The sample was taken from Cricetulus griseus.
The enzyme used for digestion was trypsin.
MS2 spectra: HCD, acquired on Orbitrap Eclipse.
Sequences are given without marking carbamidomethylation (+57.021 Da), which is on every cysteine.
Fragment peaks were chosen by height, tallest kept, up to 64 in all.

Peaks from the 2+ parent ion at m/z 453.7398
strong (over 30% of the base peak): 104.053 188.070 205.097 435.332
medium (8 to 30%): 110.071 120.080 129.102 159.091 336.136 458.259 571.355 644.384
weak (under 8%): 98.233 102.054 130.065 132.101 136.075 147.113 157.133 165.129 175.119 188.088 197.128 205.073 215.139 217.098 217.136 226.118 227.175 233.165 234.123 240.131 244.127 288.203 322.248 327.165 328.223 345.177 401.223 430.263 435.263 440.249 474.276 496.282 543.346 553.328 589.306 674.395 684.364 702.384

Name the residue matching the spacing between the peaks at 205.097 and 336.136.
For a gap of 131.039, the match is methionine (M), with residue mass 131.040.

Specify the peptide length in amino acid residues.
Peptide length = 7 residues.

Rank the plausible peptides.
DKTIIMW
Reliability: high

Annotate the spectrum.
ion	m/z
y1	205.097
M immonium	104.053
W immonium	159.091
b5	571.355
y2	336.136
b4	458.259
b2	244.127
b5-H2O	553.328
b6	702.384
b6-H2O	684.364
b2-H2O	226.118
internal-TII	328.223
b3-H2O	327.165
b4-H2O	440.249
a5	543.346
a4	430.263
b3	345.177

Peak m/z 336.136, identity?
Peak m/z 336.136 -> y2: the last 2 residues (MW), charge 1+.

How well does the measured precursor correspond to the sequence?
Calculated m/z: 453.7413; error: -3.3 ppm.